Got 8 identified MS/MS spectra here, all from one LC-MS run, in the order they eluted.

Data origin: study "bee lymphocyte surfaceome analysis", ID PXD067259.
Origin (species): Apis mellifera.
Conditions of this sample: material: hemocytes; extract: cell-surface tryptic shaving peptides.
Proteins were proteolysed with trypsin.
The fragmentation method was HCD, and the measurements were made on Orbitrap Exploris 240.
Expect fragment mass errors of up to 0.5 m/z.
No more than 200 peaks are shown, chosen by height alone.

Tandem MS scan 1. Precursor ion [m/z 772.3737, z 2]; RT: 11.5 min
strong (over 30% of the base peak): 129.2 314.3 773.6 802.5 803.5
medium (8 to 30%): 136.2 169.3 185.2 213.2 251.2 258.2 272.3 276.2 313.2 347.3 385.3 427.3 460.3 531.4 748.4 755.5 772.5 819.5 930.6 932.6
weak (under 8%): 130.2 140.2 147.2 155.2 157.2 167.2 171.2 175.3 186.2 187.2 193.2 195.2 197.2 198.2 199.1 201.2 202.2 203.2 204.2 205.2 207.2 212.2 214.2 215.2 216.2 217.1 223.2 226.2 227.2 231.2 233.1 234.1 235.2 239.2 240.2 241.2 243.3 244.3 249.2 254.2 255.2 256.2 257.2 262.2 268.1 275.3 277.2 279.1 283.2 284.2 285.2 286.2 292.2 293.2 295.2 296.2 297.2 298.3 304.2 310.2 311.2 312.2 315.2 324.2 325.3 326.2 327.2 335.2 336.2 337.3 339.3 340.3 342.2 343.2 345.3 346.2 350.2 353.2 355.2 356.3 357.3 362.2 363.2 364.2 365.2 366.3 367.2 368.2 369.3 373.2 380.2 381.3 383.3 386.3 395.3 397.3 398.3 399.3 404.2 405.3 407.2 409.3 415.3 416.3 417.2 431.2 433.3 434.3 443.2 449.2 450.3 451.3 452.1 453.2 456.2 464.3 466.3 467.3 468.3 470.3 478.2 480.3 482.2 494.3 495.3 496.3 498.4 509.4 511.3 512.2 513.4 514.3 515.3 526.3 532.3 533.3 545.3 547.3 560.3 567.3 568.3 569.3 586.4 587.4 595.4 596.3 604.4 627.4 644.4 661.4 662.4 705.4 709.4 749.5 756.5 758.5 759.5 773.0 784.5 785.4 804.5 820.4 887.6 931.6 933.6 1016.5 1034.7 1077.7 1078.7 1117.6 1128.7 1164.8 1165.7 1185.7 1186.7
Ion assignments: 175.3 is y1+; 272.3 is y2+; 373.2 is y3+; 460.3 is y4+; 547.3 is y5+; 604.4 is y6+; 802.5 is y8+; 930.6 is y9+; 1077.7 is y10+; 1164.8 is y11+; 251.2 is b2+; 380.2 is b3+; 467.3 is b4+; 255.2 is y2-NH3+; 784.5 is y8-H2O+; 233.1 is b2-H2O+; 362.2 is b3-H2O+; 449.2 is b4-H2O+; 223.2 is a2+; 803.5 is y8+ isotope; 931.6 is y9+ isotope; 1078.7 is y10+ isotope
Putative peptide: YSESFKPTGSSTPR, 99%
PTMs: none
From protein: SAFB-like transcription modulator (LOC409788, A0A7M7LP27)
Organism: Apis mellifera
Neutral mass: 1542.733 Da

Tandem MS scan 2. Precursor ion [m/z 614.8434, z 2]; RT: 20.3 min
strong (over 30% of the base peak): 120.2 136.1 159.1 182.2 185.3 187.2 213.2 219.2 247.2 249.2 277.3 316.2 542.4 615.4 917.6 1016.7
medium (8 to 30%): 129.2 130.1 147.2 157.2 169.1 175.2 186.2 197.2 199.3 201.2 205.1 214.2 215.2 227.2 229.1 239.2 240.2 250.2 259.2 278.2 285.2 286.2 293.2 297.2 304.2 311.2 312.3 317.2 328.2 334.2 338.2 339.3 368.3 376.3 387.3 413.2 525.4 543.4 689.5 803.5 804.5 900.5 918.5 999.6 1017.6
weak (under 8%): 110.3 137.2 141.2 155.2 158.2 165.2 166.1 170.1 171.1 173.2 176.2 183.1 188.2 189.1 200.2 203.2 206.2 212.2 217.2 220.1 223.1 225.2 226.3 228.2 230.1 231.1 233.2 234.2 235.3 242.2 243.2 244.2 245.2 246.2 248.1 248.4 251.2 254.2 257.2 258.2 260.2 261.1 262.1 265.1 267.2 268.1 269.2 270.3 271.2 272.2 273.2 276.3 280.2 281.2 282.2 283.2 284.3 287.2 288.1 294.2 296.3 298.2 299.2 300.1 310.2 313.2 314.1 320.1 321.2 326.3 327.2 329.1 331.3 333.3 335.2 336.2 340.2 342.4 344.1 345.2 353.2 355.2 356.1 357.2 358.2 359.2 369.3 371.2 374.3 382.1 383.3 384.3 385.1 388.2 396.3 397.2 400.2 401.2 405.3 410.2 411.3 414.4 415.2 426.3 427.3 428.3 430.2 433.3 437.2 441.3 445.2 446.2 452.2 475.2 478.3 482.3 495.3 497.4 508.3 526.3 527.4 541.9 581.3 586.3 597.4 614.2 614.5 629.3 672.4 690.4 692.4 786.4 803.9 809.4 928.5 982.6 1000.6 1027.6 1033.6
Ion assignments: 175.2 is y1+; 246.2 is y2+; 374.3 is y3+; 445.2 is y4+; 542.4 is y5+; 689.5 is y6+; 803.5 is y7+; 917.6 is y8+; 1016.7 is y9+; 213.2 is b2+; 312.3 is b3+; 426.3 is b4+; 157.2 is y1-H2O+; 525.4 is y5-NH3+; 900.5 is y8-NH3+; 999.6 is y9-NH3+; 185.3 is a2+; 120.2 is Imm-F; 526.3 is y5-NH3+ isotope; 543.4 is y5+ isotope; 690.4 is y6+ isotope; 918.5 is y8+ isotope; 1000.6 is y9-NH3+ isotope; 1017.6 is y9+ isotope
Putative peptide: VIVNNFPAQAR, 99%
PTMs: none
From protein: Insulin-like growth factor 2 mRNA-binding protein 1 isoform X1 (LOC410398, A0A7M7SRB1)
Organism: Apis mellifera
Neutral mass: 1227.672 Da

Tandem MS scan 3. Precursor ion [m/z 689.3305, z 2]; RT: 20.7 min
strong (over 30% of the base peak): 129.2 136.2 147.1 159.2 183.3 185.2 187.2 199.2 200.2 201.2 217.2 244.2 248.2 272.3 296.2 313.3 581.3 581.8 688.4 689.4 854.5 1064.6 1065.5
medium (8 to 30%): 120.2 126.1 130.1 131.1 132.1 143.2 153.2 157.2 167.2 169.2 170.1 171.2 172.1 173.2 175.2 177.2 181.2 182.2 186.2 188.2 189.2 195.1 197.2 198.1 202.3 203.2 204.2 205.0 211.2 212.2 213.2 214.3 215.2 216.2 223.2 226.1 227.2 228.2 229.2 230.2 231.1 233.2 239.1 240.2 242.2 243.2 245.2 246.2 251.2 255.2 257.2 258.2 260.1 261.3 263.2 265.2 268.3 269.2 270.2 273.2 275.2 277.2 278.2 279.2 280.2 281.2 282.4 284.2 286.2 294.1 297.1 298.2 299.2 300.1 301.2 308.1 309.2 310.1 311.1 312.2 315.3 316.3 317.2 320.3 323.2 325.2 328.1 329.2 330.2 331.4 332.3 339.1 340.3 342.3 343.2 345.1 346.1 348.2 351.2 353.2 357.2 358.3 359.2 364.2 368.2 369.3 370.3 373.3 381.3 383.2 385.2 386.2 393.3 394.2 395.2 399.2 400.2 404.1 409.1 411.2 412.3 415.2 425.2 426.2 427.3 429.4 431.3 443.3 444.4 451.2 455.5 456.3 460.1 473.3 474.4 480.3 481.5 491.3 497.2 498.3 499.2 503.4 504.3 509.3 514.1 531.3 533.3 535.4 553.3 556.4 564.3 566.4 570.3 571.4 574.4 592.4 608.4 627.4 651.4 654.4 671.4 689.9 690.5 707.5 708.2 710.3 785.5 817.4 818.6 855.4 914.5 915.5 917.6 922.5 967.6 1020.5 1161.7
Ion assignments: 147.1 is y1+; 248.2 is y2+; 491.3 is y4+; 592.4 is y5+; 707.5 is y6+; 854.5 is y7+; 967.6 is y8+; 1064.6 is y9+; 1161.7 is y10+; 581.3 is y10++; 217.2 is b2+; 411.2 is b4+; 671.4 is b6+; 129.2 is y1-H2O+; 199.2 is b2-H2O+; 296.2 is b3-H2O+; 286.2 is a3+; 120.2 is Imm-F; 855.4 is y7+ isotope; 1065.5 is y9+ isotope
Putative peptide: ESPPLFDTNETK, 99%
PTMs: none
From protein: Sorting nexin-2 (LOC725492, A0A7M7MH00)
Organism: Apis mellifera
Neutral mass: 1376.646 Da

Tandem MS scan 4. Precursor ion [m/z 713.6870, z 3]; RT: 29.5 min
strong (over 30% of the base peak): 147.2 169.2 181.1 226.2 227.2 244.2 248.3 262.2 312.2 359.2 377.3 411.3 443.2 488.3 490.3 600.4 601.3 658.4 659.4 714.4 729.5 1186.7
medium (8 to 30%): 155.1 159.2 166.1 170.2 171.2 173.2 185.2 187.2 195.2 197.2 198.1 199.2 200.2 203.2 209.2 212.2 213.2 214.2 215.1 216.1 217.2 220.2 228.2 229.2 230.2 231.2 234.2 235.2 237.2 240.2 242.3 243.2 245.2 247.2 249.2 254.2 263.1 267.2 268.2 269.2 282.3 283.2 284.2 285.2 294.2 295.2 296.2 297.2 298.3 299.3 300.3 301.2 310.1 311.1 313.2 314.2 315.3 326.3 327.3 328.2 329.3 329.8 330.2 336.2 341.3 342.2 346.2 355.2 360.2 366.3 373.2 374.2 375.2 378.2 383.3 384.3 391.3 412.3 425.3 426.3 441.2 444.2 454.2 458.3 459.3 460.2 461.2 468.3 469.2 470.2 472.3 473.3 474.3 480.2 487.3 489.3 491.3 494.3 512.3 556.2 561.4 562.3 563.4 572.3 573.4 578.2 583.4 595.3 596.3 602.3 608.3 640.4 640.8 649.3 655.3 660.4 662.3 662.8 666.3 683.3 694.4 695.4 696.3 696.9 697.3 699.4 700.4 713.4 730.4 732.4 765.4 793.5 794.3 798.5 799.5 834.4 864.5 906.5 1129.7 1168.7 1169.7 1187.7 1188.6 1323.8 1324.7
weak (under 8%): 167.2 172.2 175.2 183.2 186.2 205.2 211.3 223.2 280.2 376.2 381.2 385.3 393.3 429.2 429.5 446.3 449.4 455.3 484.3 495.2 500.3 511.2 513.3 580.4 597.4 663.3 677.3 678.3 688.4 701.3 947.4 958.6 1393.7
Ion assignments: 147.2 is y1+; 248.3 is y2+; 377.3 is y3+; 490.3 is y4+; 561.4 is y5+; 658.4 is y6+; 729.5 is y7+; 958.6 is y9+; 1129.7 is y11+; 1186.7 is y12+; 1323.8 is y13+; 244.2 is b2+; 391.3 is b3+; 230.2 is y2-H2O+; 226.2 is b2-H2O+; 373.2 is b3-H2O+; 374.2 is b3-NH3+; 488.3 is b4-NH3+; 600.4 is b5-H2O+; 601.3 is b5-NH3+; 798.5 is b7-H2O+; 1393.7 is b13-NH3+; 216.1 is a2+; 359.2 is y3-H2O+ or b6++; 378.2 is y3+ isotope; 489.3 is b4-NH3+ isotope; 491.3 is y4+ isotope; 562.3 is y5+ isotope; 602.3 is b5-NH3+ isotope; 659.4 is y6+ isotope; 730.4 is y7+ isotope; 1187.7 is y12+ isotope; 1324.7 is y13+ isotope
Putative peptide: QDFNLVVHGGNNDAPAIETK, 99%
PTMs: none
From protein: Basement membrane-specific heparan sulfate proteoglycan core protein isoform X32 (LOC409722, A0A7M7MMJ1)
Organism: Apis mellifera
Neutral mass: 2138.039 Da

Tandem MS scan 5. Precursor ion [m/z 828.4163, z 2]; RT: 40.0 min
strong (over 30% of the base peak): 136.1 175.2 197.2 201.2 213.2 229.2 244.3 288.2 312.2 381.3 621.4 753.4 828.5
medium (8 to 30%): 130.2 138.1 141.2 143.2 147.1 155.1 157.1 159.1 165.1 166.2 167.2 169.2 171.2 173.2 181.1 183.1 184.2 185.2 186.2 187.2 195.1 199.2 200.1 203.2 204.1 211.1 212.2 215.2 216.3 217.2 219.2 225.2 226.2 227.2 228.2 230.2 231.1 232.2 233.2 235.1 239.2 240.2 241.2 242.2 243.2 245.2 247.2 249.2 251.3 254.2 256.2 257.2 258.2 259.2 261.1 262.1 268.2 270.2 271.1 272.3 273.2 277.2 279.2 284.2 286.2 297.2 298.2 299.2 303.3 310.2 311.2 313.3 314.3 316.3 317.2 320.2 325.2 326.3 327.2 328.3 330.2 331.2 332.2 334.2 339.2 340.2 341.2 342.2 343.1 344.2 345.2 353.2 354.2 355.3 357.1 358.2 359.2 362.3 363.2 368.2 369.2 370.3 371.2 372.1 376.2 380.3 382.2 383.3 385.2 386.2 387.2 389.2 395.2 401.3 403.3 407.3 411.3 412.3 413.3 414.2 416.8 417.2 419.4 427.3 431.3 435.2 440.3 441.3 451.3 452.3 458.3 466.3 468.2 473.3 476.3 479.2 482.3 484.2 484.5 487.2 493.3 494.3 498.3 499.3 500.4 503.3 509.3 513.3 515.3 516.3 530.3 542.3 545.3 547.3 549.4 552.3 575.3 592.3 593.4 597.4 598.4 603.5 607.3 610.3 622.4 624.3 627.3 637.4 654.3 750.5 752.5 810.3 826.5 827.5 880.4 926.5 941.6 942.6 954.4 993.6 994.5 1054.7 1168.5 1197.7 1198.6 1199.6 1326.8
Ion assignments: 147.1 is y1+; 244.3 is y2+; 381.3 is y3+; 494.3 is y4+; 752.5 is y6+; 880.4 is y7+; 993.6 is y8+; 1197.7 is y10+; 1326.8 is y11+; 229.2 is b2+; 330.2 is b3+; 211.1 is b2-H2O+; 312.2 is b3-H2O+; 498.3 is b5-H2O+; 201.2 is a2+; 431.3 is a4+; 994.5 is y8+ isotope; 1198.6 is y10+ isotope
Putative peptide: DLTEGFLQEELHPK, 99%
PTMs: none
From protein: Twinfilin (410169, A0A7M7M0U8)
Organism: Apis mellifera
Neutral mass: 1654.818 Da

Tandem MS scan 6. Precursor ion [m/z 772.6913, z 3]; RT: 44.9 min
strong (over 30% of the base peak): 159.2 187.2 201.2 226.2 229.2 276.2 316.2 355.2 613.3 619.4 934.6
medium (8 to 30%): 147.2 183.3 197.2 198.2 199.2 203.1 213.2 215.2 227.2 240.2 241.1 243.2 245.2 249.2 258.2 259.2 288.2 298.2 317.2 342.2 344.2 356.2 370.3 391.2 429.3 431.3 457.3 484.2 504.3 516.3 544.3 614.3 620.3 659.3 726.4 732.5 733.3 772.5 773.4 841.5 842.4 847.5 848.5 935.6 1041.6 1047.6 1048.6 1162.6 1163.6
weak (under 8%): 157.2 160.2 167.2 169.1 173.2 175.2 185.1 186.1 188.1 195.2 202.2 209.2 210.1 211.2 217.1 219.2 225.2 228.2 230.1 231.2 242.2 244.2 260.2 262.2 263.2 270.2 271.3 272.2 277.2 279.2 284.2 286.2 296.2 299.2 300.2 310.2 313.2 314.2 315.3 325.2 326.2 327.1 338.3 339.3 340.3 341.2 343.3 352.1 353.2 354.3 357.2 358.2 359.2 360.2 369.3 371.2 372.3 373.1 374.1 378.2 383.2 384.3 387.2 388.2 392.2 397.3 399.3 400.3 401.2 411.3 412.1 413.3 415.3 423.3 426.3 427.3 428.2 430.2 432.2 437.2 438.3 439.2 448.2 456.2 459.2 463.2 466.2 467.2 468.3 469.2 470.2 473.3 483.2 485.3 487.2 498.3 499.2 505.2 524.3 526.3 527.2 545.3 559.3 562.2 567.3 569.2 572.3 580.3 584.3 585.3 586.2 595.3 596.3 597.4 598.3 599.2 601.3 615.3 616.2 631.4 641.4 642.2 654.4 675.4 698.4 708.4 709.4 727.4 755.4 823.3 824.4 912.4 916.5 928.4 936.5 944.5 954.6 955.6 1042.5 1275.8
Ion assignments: 147.2 is y1+; 276.2 is y2+; 391.2 is y3+; 504.3 is y4+; 619.4 is y5+; 732.5 is y6+; 847.5 is y7+; 934.6 is y8+; 1047.6 is y9+; 1162.6 is y10+; 1275.8 is y11+; 187.2 is b2+; 316.2 is b3+; 429.3 is b4+; 526.3 is b5+; 654.4 is b6+; 912.4 is b8+; 1041.6 is b9+; 258.2 is y2-H2O+; 298.2 is b3-H2O+; 726.4 is b13-H2O++; 159.2 is a2+; 288.2 is a3+; 392.2 is y3+ isotope; 505.2 is y4+ isotope; 620.3 is y5+ isotope; 733.3 is y6+ isotope; 848.5 is y7+ isotope; 935.6 is y8+ isotope; 1042.5 is b9+ isotope; 1048.6 is y9+ isotope; 1163.6 is y10+ isotope
Putative peptide: DAELPQEEEIDLSDIDLDEK, 99%
PTMs: none
From protein: protein disulfide-isomerase (412526, A0A7M7R900)
Organism: Apis mellifera
Neutral mass: 2315.052 Da

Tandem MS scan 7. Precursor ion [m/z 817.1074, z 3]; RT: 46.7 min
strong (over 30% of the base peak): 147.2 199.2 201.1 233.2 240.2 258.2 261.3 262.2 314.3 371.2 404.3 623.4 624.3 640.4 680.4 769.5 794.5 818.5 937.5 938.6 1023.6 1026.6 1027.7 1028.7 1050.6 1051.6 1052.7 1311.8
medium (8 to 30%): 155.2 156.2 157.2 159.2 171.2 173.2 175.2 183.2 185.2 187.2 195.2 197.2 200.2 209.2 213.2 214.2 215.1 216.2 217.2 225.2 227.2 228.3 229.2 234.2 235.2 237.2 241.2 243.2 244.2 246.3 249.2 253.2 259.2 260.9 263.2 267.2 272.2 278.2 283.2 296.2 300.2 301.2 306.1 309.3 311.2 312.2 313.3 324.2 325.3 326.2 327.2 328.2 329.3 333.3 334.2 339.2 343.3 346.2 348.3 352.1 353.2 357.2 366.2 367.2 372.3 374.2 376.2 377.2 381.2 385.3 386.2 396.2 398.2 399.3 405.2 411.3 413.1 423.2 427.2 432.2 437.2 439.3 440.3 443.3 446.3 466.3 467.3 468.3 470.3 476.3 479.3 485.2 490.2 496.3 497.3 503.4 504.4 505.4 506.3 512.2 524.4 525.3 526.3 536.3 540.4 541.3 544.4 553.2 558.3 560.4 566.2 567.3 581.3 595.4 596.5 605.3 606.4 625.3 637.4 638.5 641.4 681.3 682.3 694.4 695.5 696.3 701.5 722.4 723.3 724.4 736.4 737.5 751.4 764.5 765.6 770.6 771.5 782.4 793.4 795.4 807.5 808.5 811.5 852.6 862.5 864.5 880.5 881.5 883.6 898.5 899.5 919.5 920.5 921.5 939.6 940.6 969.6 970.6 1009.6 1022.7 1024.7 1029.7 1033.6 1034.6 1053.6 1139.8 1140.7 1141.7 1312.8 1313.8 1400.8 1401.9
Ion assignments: 147.2 is y1+; 246.3 is y2+; 333.3 is y3+; 404.3 is y4+; 503.4 is y5+; 640.4 is y6+; 769.5 is y7+; 969.6 is y9+; 1026.6 is y10+; 258.2 is b3+; 371.2 is b4+; 470.3 is b5+; 722.4 is b7+; 793.4 is b8+; 880.5 is b9+; 937.5 is b10+; 1050.6 is b11+; 1023.6 is b20++; 623.4 is y6-NH3+; 751.4 is y7-H2O+; 240.2 is b3-H2O+; 862.5 is b9-H2O+; 919.5 is b10-H2O+; 881.5 is b9+ isotope
Putative peptide: GSLIVDHASGLPYIGSIEHVASVK, 99%
PTMs: none
From protein: Larval-specific very high density lipoprotein precursor (726182, A0A7M6UWP8)
Organism: Apis mellifera
Neutral mass: 2448.300 Da

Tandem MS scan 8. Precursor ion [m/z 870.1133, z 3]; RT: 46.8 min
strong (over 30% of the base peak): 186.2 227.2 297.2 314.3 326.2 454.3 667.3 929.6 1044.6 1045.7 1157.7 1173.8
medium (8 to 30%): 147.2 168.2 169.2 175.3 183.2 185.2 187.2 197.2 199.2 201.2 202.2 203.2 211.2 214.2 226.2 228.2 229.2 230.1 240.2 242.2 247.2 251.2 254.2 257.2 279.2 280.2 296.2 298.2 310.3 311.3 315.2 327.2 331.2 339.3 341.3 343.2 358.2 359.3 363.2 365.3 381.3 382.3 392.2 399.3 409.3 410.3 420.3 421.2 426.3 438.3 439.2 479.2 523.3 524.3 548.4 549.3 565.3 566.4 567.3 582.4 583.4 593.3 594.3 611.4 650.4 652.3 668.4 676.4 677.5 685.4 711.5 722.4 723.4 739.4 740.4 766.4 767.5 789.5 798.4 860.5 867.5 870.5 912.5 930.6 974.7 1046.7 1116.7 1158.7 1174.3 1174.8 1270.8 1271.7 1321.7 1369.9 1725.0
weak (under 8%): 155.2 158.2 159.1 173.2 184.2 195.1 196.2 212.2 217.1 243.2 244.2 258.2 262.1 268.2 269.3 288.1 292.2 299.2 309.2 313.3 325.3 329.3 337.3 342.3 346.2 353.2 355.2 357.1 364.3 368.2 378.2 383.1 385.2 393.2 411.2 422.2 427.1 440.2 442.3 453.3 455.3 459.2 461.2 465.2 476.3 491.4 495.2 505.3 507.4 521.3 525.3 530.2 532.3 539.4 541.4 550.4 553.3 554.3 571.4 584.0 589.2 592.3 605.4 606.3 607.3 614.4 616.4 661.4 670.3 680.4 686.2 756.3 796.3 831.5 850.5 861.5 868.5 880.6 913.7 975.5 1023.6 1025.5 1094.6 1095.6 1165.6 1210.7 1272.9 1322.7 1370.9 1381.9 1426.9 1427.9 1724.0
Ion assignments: 147.2 is y1+; 310.3 is y2+; 438.3 is y3+; 566.4 is y4+; 667.3 is y5+; 766.4 is y6+; 929.6 is y7+; 1044.6 is y8+; 1157.7 is y9+; 1270.8 is y10+; 1724.0 is y14+; 186.2 is b2+; 314.3 is b3+; 541.4 is b5+; 1210.7 is b11+; 420.3 is y3-H2O+; 548.4 is y4-H2O+; 549.3 is y4-NH3+; 650.4 is y5-NH3+; 912.5 is y7-NH3+; 168.2 is b2-H2O+; 296.2 is b3-H2O+; 297.2 is b3-NH3+; 409.3 is b4-H2O+; 524.3 is b5-NH3+; 611.4 is b6-NH3+; 739.4 is b7-H2O+; 867.5 is b8-H2O+; 1094.6 is b10-NH3+; 158.2 is a2+; 525.3 is b5-NH3+ isotope; 550.4 is y4-NH3+ isotope; 668.4 is y5+ isotope; 767.5 is y6+ isotope; 913.7 is y7-NH3+ isotope; 930.6 is y7+ isotope; 1158.7 is y9+ isotope
Putative peptide: QGQINSEKPEVQILDYVTQQYK, 99%
PTMs: none
From protein: Acyl-coenzyme A oxidase (LOC552757, A0A7M7MUI6)
Organism: Apis mellifera
Neutral mass: 2607.318 Da